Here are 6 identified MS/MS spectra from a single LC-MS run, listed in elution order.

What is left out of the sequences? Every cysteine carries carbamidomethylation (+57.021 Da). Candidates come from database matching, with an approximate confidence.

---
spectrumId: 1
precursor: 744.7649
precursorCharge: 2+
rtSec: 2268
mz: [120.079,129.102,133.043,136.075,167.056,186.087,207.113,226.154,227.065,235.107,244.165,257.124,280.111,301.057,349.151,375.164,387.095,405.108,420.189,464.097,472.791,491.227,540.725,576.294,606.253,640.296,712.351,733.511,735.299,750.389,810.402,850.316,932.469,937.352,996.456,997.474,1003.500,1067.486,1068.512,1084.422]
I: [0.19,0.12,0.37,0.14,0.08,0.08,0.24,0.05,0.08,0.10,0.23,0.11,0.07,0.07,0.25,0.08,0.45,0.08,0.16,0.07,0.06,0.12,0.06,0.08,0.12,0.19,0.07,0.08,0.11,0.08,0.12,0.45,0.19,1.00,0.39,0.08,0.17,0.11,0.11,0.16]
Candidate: EDCFSDEDSCPK
How sure: 99%
Precursor mass error: -1.9 ppm | Explained intensity: 52% | Observed mass: 1487.515 Da | Stretches of unproven order: E1-C3, S9-C10, P11-K12
Assigned peaks: y2 = 244.165, y4 = 491.227, y5 = 606.253, y6 = 735.299, y7 = 850.316, y8 = 937.352, y9 = 1084.422, b3 = 405.108, y1-H2O = 129.102, y2-H2O = 226.154, b2-H2O = 227.065, b3-H2O = 387.095, imm(F) = 120.079, imm(C(cam)) = 133.043
Probably mixed in: AYNAAGEAVSSTAM(ox)K/2 at m/z 743.85, with b2 = 235.107, b3 = 349.151, b4 = 420.189, y6 = 640.296, y8 = 810.402

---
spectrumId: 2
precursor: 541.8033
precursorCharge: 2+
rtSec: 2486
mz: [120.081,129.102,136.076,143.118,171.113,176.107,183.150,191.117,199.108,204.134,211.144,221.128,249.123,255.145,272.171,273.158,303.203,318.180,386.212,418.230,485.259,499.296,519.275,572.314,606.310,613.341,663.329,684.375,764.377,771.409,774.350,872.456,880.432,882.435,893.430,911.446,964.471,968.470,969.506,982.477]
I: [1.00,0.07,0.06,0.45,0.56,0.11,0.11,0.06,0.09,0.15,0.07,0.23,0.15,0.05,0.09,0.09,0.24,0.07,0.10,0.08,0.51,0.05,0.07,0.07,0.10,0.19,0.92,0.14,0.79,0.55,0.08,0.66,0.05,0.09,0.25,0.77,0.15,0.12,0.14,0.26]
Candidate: LPTSANINPR
How sure: 99%
Precursor mass error: +3.7 ppm | Explained intensity: 27% | Observed mass: 1081.592 Da | Stretches of unproven order: P9-R10
Assigned peaks: y2 = 272.171, y3 = 386.212, y4 = 499.296, y5 = 613.341, y6 = 684.375, y7 = 771.409, y8 = 872.456, y9 = 969.506, y9^2+ = 485.259, b2 = 211.144, y2-NH3 = 255.145, a2 = 183.150

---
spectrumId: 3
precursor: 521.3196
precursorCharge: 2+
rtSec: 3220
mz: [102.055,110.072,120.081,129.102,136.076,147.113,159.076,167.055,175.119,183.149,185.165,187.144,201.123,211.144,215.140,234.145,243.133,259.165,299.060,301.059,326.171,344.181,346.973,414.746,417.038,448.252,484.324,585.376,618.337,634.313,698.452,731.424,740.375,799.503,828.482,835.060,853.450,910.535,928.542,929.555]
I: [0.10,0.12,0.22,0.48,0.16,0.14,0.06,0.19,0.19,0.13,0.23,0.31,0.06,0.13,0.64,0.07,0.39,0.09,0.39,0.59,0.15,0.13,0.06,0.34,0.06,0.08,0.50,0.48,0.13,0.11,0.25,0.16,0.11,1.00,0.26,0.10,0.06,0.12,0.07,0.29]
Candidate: IETITPIVR
How sure: 99%
Precursor mass error: +1.6 ppm | Explained intensity: 47% | Observed mass: 1040.625 Da | Stretches of unproven order: P6-V8
Assigned peaks: y1 = 175.119, y4 = 484.324, y5 = 585.376, y6 = 698.452, y7 = 799.503, y8 = 928.542, b2 = 243.133, b3 = 344.181, y8-H2O = 910.535, b3-H2O = 326.171, a2 = 215.140, int PI-CO = 183.149, int PI = 211.144, imm(E) = 102.055

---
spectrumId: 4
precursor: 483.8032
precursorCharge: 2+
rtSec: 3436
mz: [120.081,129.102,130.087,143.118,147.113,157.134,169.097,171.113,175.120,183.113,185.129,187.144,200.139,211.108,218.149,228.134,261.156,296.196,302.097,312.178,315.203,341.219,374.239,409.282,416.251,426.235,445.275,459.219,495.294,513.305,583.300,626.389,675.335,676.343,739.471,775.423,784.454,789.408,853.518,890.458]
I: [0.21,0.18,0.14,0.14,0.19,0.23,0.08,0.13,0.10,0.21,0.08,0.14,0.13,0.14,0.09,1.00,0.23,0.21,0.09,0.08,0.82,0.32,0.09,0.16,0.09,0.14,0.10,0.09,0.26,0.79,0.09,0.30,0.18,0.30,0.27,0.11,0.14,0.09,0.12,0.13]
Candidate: LNLLPTPAK
How sure: 99%
Precursor mass error: +0.9 ppm | Explained intensity: 59% | Observed mass: 965.592 Da | Stretches of unproven order: none
Assigned peaks: y1 = 147.113, y2 = 218.149, y3 = 315.203, y4 = 416.251, y5 = 513.305, y6 = 626.389, y7 = 739.471, y8 = 853.518, b2 = 228.134, b3 = 341.219, y1-H2O = 129.102, y1-NH3 = 130.087, y5-H2O = 495.294, b2-NH3 = 211.108, a2 = 200.139, int PA = 169.097
Probably mixed in: TTANAVTLDDALGGK/3 at m/z 482.92, with y3 = 261.156, y4 = 374.239, y5 = 445.275, b5 = 459.219, y7 = 675.335

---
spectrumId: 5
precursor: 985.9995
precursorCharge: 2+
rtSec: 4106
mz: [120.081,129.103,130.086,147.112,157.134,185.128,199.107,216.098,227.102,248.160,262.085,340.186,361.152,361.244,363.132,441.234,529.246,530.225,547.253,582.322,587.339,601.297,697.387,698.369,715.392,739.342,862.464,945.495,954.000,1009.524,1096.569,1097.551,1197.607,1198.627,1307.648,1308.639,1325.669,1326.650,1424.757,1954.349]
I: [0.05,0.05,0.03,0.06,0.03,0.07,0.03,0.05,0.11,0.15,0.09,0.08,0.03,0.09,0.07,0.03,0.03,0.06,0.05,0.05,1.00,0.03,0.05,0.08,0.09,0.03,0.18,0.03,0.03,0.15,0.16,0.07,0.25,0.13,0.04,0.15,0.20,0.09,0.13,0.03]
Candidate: LATNM(ox)VQTSFFQPEITK
How sure: 99%
Precursor mass error: +1.3 ppm | Explained intensity: 87% | Observed mass: 1969.984 Da | Stretches of unproven order: L1-A2, T3-M5, P13-E14
Assigned peaks: y1 = 147.112, y2 = 248.160, y3 = 361.244, y5 = 587.339, y6 = 715.392, y7 = 862.464, y8 = 1009.524, y9 = 1096.569, y10 = 1197.607, y11 = 1325.669, b2 = 185.128, b5 = 547.253, y1-H2O = 129.103, y1-NH3 = 130.086, y6-H2O = 697.387, y6-NH3 = 698.369, y11-H2O = 1307.648, y11-NH3 = 1308.639, b5-H2O = 529.246, b5-NH3 = 530.225, b6-CH4SO = 582.322, a2 = 157.134, precursor-CH4SO^2+ = 954.000, int PE-CO = 199.107, int TN = 216.098, int PE = 227.102, int NM(ox) = 262.085, int PEI = 340.186, int NM(ox)V = 361.152, int TNM(ox) = 363.132, int PEIT = 441.234, imm(F) = 120.081

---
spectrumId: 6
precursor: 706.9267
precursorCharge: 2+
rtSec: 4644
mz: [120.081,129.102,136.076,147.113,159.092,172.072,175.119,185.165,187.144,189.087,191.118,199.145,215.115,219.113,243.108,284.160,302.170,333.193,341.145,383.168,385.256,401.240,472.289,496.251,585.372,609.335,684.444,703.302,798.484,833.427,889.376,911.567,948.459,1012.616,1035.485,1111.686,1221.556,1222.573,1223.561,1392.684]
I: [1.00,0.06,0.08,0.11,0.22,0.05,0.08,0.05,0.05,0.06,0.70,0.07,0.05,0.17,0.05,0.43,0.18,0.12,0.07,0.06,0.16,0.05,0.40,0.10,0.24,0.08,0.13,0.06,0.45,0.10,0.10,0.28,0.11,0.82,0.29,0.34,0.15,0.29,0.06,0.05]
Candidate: STLVTLNVLSPIR
How sure: 99%
Precursor mass error: -0.7 ppm | Explained intensity: 46% | Observed mass: 1411.839 Da | Stretches of unproven order: S1-T2, P11-I12
Assigned peaks: y1 = 175.119, y3 = 385.256, y4 = 472.289, y5 = 585.372, y6 = 684.444, y7 = 798.484, y8 = 911.567, y9 = 1012.616, y10 = 1111.686, b2 = 189.087, b3 = 302.170, b4 = 401.240, b3-H2O = 284.160

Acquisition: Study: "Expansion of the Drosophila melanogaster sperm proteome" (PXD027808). The sample is from Drosophila melanogaster. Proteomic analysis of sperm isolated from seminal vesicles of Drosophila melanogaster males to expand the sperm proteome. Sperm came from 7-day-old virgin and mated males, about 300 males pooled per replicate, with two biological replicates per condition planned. The sample: strain: w1118; material: sperm from seminal vesicles; time: 7 days old; medium: cornmeal medium. Proteolysis was carried out with trypsin. The data come from Q Exactive.